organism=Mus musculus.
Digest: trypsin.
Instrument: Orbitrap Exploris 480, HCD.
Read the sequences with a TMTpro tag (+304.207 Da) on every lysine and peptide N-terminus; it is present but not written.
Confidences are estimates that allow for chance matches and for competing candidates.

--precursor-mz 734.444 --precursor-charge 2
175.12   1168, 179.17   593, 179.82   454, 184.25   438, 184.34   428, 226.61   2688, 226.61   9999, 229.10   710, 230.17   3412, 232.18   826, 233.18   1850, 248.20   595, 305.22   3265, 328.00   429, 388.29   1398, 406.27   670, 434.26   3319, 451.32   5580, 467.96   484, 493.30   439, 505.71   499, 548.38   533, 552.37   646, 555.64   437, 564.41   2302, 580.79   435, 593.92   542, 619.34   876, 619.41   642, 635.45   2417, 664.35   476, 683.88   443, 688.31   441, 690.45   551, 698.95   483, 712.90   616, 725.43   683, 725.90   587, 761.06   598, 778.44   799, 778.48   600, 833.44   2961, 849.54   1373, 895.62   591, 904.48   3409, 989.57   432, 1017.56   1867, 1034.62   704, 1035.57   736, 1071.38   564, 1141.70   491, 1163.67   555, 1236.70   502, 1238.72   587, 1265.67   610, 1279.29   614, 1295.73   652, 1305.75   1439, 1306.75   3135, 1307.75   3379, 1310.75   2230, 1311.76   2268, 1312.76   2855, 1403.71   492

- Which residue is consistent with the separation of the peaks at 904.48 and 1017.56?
  A gap of 113.08 fits leucine or isoleucine (L/I), residue mass 113.08.

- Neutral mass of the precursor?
  Using (m/z − 1.00728) × 2, the mass is 1466.873 Da.

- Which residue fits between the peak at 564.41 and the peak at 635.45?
  Delta = 71.04; match: alanine (A) (residue mass 71.04).

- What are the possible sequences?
  EGQDVALK
How sure: probable
Other candidates: none

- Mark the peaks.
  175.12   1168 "unknown", 179.17   593 "unknown", 179.82   454 "unknown", 184.25   438 "unknown", 184.34   428 "unknown", 226.61   2688 "unknown", 226.61   9999 "unknown", 229.10   710 "unknown", 230.17   3412 "unknown", 232.18   826 "unknown", 233.18   1850 "unknown", 248.20   595 "unknown", 305.22   3265 "tag ion", 328.00   429 "unknown", 388.29   1398 "unknown", 406.27   670 "a1", 434.26   3319 "b1", 451.32   5580 "y1", 467.96   484 "unknown", 493.30   439 "unknown", 505.71   499 "unknown", 548.38   533 "unknown", 552.37   646 "unknown", 555.64   437 "unknown", 564.41   2302 "y2", 580.79   435 "unknown", 593.92   542 "unknown", 619.34   876 "b3", 619.41   642 "unknown", 635.45   2417 "y3", 664.35   476 "unknown", 683.88   443 "unknown", 688.31   441 "unknown", 690.45   551 "unknown", 698.95   483 "unknown", 712.90   616 "unknown", 725.43   683 "parent-H2O 2+", 725.90   587 "unknown", 761.06   598 "unknown", 778.44   799 "unknown", 778.48   600 "unknown", 833.44   2961 "b5", 849.54   1373 "y5", 895.62   591 "unknown", 904.48   3409 "b6", 989.57   432 "a7", 1017.56   1867 "b7", 1034.62   704 "y7", 1035.57   736 "unknown", 1071.38   564 "unknown", 1141.70   491 "unknown", 1163.67   555 "unknown", 1236.70   502 "unknown", 1238.72   587 "unknown", 1265.67   610 "unknown", 1279.29   614 "unknown", 1295.73   652 "unknown", 1305.75   1439 "unknown", 1306.75   3135 "unknown", 1307.75   3379 "unknown", 1310.75   2230 "unknown", 1311.76   2268 "unknown", 1312.76   2855 "unknown", 1403.71   492 "unknown"

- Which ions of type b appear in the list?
  b1, b3, b5, b6 and b7.

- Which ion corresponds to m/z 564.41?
  The peak at m/z 564.41 comes from y2, that is, the last 2 residues (LK), charge 1+.

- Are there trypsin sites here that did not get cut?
  Missed sites: 0.